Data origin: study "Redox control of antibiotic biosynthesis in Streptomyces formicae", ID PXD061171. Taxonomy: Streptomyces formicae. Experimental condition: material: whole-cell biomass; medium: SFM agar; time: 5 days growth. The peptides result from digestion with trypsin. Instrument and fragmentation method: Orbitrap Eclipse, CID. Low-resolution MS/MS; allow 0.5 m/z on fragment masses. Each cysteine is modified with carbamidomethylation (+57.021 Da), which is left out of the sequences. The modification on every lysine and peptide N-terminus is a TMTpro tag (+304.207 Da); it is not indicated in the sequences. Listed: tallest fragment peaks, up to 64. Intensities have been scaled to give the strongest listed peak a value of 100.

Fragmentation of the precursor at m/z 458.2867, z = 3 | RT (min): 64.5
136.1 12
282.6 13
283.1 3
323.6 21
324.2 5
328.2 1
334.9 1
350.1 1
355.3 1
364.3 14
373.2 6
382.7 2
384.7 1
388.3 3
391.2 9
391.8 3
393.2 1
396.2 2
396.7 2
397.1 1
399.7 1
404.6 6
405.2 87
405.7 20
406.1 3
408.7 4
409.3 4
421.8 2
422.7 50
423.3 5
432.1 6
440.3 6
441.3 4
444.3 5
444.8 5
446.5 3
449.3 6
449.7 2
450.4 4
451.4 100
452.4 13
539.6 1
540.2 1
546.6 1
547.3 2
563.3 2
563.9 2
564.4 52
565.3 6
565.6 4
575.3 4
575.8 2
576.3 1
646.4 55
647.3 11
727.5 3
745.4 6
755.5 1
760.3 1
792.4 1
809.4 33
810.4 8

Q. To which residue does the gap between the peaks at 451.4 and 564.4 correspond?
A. The match is leucine or isoleucine (L/I): gap 113.0, residue mass 113.1.

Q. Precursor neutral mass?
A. 1371.838 Da, the result of (m/z minus 1.00728) times 3.

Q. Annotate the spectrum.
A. 451.4 y1; 405.2 b5^2; 646.4 b4; 564.4 y2; 809.4 b5; 323.6 b4^2; 364.3 y3^2; 452.4 y1 13C; 282.6 y2^2; 136.1 imm(Y); 647.3 b4 13C; 391.2 y4-NH3^2 or y4-H2O^2; 810.4 b5 13C; 565.3 y2 13C; 575.3 b3; 727.5 y3

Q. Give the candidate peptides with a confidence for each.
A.
#1 GVNAYLK, probability 98%

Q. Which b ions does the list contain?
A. b3, b4 and b5.

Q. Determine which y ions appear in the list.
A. y1, y2 and y3.

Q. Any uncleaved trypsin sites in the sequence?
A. The peptide contains none.